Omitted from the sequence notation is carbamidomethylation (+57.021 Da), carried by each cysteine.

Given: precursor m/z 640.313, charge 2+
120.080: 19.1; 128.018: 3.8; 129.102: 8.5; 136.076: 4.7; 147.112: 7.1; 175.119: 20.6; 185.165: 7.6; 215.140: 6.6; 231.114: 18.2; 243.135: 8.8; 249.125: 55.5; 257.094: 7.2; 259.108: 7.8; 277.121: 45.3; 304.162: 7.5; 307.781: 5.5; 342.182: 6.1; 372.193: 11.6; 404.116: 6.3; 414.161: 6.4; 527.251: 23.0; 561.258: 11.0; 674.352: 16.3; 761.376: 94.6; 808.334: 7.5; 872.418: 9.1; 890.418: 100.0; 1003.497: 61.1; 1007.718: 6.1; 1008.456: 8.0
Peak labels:
ion	m/z
immonium F	120.080
y1	175.119
int(LE-CO)	215.140
int(LE)	243.135
a2	249.125
b2-H2O	259.108
b2	277.121
y2	304.162
b3-H2O	372.193
y4	561.258
y5	674.352
y6	761.376
y7-H2O	872.418
y7	890.418
y8	1003.497
Likeliest peptide: EFLESLQEER - near certain
Modifications: none
Chemical formula: C55H86N14O21
Theoretical neutral mass: 1278.6092 Da
Explained intensity: 79%
Bond coverage: 7 of 9
From protein: AT-rich interactive domain-containing protein 5B-like (LOC113506269, A0A7E5WXM3)
Residues: 394-403
Organism: Trichoplusia ni
Residues the ladder does not order: E1-F2, Q7-E8

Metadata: Species listed for the study: Spodoptera frugiperda and Trichoplusia ni. Sample details: strain: High Five; material: cells; extract: tryptic peptides, high pH reversed-phase prefractionated; method: MaxQuant Andromeda peak list, HCD FTMS. Peptides were generated by digestion with trypsin. Fragments with a clear isotope pattern were recalculated as singly charged ions.